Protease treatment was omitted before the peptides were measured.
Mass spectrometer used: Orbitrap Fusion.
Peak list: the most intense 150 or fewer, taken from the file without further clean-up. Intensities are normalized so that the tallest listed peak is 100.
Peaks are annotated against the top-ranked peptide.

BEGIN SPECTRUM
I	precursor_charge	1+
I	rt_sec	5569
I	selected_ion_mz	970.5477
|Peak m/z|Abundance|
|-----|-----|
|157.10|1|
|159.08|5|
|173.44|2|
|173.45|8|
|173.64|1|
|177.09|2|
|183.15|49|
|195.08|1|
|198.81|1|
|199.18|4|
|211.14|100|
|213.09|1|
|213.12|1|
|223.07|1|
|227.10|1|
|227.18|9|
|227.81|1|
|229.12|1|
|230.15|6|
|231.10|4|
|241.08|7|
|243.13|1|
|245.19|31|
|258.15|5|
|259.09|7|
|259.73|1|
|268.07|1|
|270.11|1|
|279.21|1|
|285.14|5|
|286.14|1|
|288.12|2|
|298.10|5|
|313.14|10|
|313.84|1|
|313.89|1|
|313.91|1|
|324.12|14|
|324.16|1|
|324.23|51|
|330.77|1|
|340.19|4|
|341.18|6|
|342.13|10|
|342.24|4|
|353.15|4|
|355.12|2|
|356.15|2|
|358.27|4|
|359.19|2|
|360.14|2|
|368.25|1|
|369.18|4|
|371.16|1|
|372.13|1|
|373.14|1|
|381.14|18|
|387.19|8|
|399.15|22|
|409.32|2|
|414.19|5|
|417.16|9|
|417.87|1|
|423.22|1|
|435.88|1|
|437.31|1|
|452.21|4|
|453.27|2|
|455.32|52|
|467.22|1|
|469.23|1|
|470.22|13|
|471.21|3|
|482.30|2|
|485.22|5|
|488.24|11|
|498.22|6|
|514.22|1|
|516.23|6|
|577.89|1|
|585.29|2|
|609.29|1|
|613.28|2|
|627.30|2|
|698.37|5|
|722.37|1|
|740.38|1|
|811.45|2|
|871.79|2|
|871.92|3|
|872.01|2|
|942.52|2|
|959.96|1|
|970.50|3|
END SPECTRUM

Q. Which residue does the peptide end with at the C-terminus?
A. The residue is leucine or isoleucine (L/I).

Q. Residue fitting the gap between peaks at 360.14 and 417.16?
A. The gap amounts to 57.02; the matching residue is glycine (G) at residue mass 57.02.

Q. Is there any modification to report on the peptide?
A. Modifications to report: none.

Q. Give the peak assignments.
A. 245.19 is y2, 358.27 is y3, 455.32 is y4, 259.09 is b2, 360.14 is b3, 417.16 is b4, 516.23 is b5, 613.28 is b6, 227.18 is y2-H2O, 437.31 is y4-H2O, 399.15 is b4-H2O, 498.22 is b5-H2O, 231.10 is a2, 488.24 is a5, 585.29 is a6, 258.15 is internal TGV, 270.11 is internal ETG-H2O, 288.12 is internal ETG, 324.23 is internal PLL, 387.19 is internal ETGV

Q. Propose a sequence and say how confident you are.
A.
* EETGVPLLL: very high

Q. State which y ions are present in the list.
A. y2, y3 and y4.

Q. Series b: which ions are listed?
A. b2, b3, b4, b5 and b6.